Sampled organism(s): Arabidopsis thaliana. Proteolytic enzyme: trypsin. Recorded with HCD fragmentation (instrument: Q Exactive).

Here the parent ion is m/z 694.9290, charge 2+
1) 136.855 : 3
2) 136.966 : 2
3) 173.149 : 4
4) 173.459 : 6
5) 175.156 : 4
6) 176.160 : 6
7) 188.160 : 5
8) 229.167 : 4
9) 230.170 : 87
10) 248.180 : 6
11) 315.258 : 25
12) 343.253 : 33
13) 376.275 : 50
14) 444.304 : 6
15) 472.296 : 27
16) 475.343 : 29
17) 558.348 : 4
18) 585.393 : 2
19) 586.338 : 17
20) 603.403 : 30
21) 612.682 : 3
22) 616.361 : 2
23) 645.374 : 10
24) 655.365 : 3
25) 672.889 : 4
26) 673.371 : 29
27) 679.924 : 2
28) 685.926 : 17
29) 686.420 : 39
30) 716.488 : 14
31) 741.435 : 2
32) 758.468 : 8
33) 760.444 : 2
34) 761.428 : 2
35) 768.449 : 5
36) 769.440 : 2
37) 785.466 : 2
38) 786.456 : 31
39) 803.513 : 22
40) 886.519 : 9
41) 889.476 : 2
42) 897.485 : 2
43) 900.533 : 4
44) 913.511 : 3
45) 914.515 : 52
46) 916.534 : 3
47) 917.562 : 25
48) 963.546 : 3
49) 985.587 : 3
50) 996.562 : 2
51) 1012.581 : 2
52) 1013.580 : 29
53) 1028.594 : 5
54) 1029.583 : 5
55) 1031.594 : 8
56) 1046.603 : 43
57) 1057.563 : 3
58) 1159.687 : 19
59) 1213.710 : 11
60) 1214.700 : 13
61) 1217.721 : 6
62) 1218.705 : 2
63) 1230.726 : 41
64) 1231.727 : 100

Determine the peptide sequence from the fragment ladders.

Charge 2+ and m/z 694.9290 put the neutral mass of the precursor at 1387.843 Da.

We read the y series from the C-terminus, starting from water plus a proton (19.018):
y1 376.275: +357.257 = K(+229.16)
y2 475.343: +99.068 = V
y3 603.403: +128.060 = Q
y4 716.488: +113.085 = L/I
y5 803.513: +87.025 = S
y6 917.562: +114.049 = N
y7 1046.603: +129.041 = E
Mass difference, last y ion to MH+: 342.25 = L/I with the terminal +229.16

With a proton (1.007) as the starting point, the b ladder from the N-terminus reads:
b1 343.253: +342.246 = L/I with the terminal +229.16
b2 472.296: +129.043 = E
b3 586.338: +114.042 = N
b4 673.371: +87.033 = S
b5 786.456: +113.085 = L/I
b6 914.515: +128.059 = Q
b7 1013.580: +99.065 = V
From: last b ion; to: whole peptide (MH+ - H2O); difference: 357.26 = K(+229.16)

Peptide match (+229.16)-IENSLQVK(+229.16); calc. mass 1387.844 Da. The ladders do not distinguish L from I.

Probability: 99%
Annotation: y1 376.275 | y2 475.343 | y3 603.403 | y4 716.488 | y5 803.513 | y6 917.562 | y7 1046.603 | b1 343.253 | b2 472.296 | b3 586.338 | b4 673.371 | b5 786.456 | b6 914.515 | b7 1013.580 | y3-H2O 585.393 | y6-NH3 900.533 | y7-H2O 1028.594 | y7-NH3 1029.583 | b4-H2O 655.365 | b5-H2O 768.449 | b6-NH3 897.485 | b7-NH3 996.562 | a1 315.258 | a2 444.304 | a3 558.348 | a4 645.374 | a6 886.519 | a7 985.587 | parent-H2O^2 685.926 | parent-NH3^2 686.420 | intact tag 230.170